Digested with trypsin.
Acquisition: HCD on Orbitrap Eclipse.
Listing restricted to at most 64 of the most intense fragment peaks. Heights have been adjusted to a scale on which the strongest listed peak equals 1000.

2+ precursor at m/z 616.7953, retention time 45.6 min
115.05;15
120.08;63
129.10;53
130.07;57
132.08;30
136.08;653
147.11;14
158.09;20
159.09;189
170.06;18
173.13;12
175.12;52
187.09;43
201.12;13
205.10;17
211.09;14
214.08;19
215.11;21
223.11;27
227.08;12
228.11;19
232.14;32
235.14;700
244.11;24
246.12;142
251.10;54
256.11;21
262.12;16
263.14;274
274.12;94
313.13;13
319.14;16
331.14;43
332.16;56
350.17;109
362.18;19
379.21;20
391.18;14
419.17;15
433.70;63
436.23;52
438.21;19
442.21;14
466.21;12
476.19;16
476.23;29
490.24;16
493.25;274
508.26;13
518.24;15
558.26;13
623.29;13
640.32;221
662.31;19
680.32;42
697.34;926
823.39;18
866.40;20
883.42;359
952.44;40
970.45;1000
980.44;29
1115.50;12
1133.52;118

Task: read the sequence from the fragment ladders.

Given a precursor m/z of 616.7953 and a charge of 2+, the neutral mass equals 1231.576 Da.

The y-ion series, read from the C-terminus, with a start of 19.018 (water plus a proton):
y1 175.12: +156.10 = R
y2 232.14: +57.02 = G
y3 379.21: +147.07 = F
y4 436.23: +57.02 = G
y5 493.25: +57.02 = G
y6 640.32: +147.07 = F
y7 697.34: +57.02 = G
y8 883.42: +186.08 = W
y9 970.45: +87.03 = S
y10 1133.52: +163.07 = Y
What is left from the last y ion to MH+: 99.06 = V

b ladder (N-terminus first), start = proton (1.007):
b2 263.14: +262.13 = a gap that may be V + Y (this step gives no order)
b3 350.17: +87.03 = S

Record: peptide VYSWGFGGFGR, matched; mass 1231.577 Da, calculated.

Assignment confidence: 99%
Labelled peaks:
y1: 175.12
y2: 232.14
y3: 379.21
y4: 436.23
y5: 493.25
y6: 640.32
y7: 697.34
y8: 883.42
y8^2: 442.21
y9: 970.45
y10: 1133.52
b2: 263.14
b3: 350.17
y1-NH3: 158.09
y2-NH3: 215.11
y3-NH3: 362.18
y5-NH3: 476.23
y6-NH3: 623.29
y7-NH3: 680.32
y8-NH3: 866.40
y8-NH3^2: 433.70
y9-H2O: 952.44
y10-H2O: 1115.50
y10-H2O^2: 558.26
b3-H2O: 332.16
b4-H2O: 518.24
a2: 235.14
int(GG): 115.05
int(GF): 205.10
int(YS-CO): 223.11
int(WG): 244.11
int(SW-CO): 246.12
int(YS): 251.10
int(SW-H2O): 256.11
int(GFG): 262.12
int(SW): 274.12
int(SWG-H2O): 313.13
int(GFGG): 319.14
int(SWG): 331.14
int(WGF): 391.18
imm. F: 120.08
imm. Y: 136.08
imm. W: 159.09